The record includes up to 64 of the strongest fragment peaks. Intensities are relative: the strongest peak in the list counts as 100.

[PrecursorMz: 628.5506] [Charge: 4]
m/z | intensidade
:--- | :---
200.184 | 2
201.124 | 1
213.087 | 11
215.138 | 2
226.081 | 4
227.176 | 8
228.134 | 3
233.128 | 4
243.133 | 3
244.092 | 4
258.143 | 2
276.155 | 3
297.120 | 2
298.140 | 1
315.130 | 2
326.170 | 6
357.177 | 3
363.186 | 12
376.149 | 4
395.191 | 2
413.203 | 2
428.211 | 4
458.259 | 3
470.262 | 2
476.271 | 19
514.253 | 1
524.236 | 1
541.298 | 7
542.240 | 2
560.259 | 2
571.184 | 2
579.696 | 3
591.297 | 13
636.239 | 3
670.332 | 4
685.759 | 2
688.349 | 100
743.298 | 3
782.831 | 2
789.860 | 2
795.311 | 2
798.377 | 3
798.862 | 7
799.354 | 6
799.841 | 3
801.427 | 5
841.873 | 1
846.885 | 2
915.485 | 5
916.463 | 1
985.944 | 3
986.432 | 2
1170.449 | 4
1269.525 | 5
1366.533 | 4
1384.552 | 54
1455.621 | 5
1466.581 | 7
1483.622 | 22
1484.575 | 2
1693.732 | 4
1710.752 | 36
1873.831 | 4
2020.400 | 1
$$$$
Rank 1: IIENAPYDSVEDVLNIPDLSEK with a calcium ion in place of two protons (+37.947 Da); the site is not settled, 90%
Neutral mass: 2510.173 Da
Ion assignments:
- y6, 688.349
- b12, 1384.552
- b15, 1710.752
- b13, 1483.622
- y4, 476.271
- y5, 591.297
- y3, 363.186
- internal-PD, 213.087
- b2, 227.176
- b13-NH3, 1466.581
- b5, 541.298
- internal-IPD, 326.170
- a13, 1455.621
- b11, 1269.525
- y8, 915.485
- internal-PYD, 376.149
- b15-NH3, 1693.732
- internal-EN, 244.092
- internal-EN-H2O, 226.081
- b12-H2O, 1366.533
- y16, 1873.831
- y6-H2O, 670.332
- internal-IENA, 428.211
- y17^2, 985.944
- y14^2, 798.377
- internal-LN, 228.134
- y2, 276.155
- internal-IE, 243.133
- y4-H2O, 458.259
- internal-IEN, 357.177
- y2-H2O, 258.143
- internal-ENA, 315.130
- b4, 470.262
- internal-PDLS, 413.203
- internal-ENA-H2O, 297.120
- internal-IE-CO, 215.138
- b9-NH3, 986.432
- y15-H2O^2, 846.885
- y14-NH3^2, 789.860
- internal-LS, 201.124

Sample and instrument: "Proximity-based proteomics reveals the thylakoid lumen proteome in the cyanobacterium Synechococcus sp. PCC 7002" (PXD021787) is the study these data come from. Species in the dataset: Synechococcus sp. and Picosynechococcus sp. PCC 7002. Experimental condition: strain: PCC 7002; material: cells; medium: A+ medium, 37 °C, continuous light; treatment: biotin-phenol 2.5 mM 30 min then H2O2 10 mM 1 min (APEX2 labelling); extract: streptavidin enrichment of biotinylated proteins, on-bead trypsin digest. Protease: trypsin. Acquisition was done on Q Exactive HF-X. Fragment m/z values are singly charged equivalents where a charge could be assigned, and as recorded otherwise.